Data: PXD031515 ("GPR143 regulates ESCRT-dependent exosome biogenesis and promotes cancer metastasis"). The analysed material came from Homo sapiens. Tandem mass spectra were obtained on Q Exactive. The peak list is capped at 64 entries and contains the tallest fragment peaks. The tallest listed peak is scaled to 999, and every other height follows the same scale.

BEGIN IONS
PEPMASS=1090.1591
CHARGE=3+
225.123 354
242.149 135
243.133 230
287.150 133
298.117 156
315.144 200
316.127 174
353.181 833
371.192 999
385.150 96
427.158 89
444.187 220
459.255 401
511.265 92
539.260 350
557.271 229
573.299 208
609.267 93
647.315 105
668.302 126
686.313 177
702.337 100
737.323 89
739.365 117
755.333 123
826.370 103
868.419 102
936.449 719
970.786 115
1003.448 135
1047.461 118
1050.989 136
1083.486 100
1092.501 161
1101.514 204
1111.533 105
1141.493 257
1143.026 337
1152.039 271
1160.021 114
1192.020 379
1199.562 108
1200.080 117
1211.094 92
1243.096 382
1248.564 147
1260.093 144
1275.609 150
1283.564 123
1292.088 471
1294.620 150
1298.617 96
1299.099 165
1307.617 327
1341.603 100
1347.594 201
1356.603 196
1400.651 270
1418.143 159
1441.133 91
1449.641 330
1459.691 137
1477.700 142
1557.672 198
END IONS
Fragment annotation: no assignments
Assignment: unidentified